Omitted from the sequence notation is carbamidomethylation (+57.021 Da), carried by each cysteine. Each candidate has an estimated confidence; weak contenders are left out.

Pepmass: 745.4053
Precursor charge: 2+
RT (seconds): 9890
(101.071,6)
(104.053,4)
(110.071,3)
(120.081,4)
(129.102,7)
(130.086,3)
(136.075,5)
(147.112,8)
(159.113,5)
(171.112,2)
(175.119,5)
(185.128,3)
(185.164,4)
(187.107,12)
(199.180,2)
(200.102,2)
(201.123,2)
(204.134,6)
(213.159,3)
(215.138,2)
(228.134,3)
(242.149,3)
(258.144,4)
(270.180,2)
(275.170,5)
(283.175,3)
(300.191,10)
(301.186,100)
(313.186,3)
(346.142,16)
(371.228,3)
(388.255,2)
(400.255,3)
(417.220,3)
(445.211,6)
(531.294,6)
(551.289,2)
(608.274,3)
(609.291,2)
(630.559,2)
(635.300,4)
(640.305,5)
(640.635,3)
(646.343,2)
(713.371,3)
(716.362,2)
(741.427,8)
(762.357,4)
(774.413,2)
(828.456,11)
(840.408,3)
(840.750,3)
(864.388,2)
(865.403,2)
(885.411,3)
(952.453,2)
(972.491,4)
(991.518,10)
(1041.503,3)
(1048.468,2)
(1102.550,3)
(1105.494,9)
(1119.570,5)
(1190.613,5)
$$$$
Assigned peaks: 101.07 -> Imm-Q | 129.10 -> y1-H2O | 130.09 -> y1-NH3 | 136.08 -> Imm-Y | 147.11 -> y1 | 159.11 -> a2 | 187.11 -> b2 | 204.13 -> y2 | 242.15 -> LAG internal | 258.14 -> y3-NH3 | 275.17 -> y3 | 300.19 -> b3 | 313.19 -> LAQ internal | 371.23 -> b4 | 388.26 -> y4 | 551.29 -> y10-H2O^2+ | 741.43 -> y7 | 828.46 -> y8 | 991.52 -> y9 | 1102.55 -> b10 | 1119.57 -> y10 | 1190.61 -> y11
Leading candidate: SVLAQYSPQQLAGK - 0.99
Modified residues: none
Molecular formula: C66H108N18O21
Error: +1.6 ppm
Intensity explained: 34%
Backbone bonds with an ion: 10 of 13
Species: Homo sapiens
Neutral mass: 1488.796 Da
Residues whose order the peaks leave open: S1-V2, P8-Q10

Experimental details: Species: Homo sapiens. The sample: material: primary fallopian tube epithelial cells. For these spectra the fragmentation method was HCD.